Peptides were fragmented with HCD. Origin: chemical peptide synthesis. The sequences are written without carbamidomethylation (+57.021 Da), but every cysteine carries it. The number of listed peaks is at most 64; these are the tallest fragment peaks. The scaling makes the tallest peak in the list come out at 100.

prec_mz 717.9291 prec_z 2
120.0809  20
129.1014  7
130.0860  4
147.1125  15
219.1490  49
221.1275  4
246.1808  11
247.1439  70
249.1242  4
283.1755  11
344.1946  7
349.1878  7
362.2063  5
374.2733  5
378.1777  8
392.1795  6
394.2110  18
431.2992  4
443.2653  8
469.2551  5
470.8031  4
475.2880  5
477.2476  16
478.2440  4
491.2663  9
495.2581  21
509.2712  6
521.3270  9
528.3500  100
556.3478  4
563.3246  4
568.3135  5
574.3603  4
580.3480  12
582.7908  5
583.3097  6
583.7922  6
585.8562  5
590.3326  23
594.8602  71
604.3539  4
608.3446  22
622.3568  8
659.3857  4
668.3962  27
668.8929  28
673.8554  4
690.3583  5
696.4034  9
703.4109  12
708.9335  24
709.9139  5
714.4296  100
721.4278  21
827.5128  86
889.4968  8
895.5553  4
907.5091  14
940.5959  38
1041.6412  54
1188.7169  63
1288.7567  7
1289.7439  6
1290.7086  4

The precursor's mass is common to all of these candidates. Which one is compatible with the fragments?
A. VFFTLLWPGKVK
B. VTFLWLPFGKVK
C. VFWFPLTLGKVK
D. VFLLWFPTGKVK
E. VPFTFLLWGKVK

The answer is A. Match counts for b and y ions: 21 for A, 6 for B, 9 for C, 10 for D and 7 for E.

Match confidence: 99%
Annotated peaks:
  120.0809 Imm-F
  129.1014 y1-H2O
  130.0860 y1-NH3
  147.1125 y1
  219.1490 a2
  221.1275 internal FT-CO
  246.1808 y2
  247.1439 b2
  249.1242 internal FT
  283.1755 internal PGK
  344.1946 internal FTL-H2O
  362.2063 internal FTL
  374.2733 y3
  394.2110 b3
  431.2992 y4
  469.2551 internal WPGK
  470.8031 y8^2+
  475.2880 internal FTLL
  477.2476 b4-H2O
  495.2581 b4
  521.3270 y9^2+
  528.3500 y5
  580.3480 a5
  585.8562 y10-H2O^2+
  590.3326 b5-H2O
  594.8602 y10^2+
  608.3446 b5
  659.3857 y11-H2O^2+
  668.3962 y11^2+
  668.8929 y11^2+ isotope
  703.4109 b6-H2O
  714.4296 y6
  721.4278 b6
  827.5128 y7
  889.4968 b7-H2O
  907.5091 b7
  940.5959 y8
  1041.6412 y9
  1188.7169 y10
  1288.7567 b11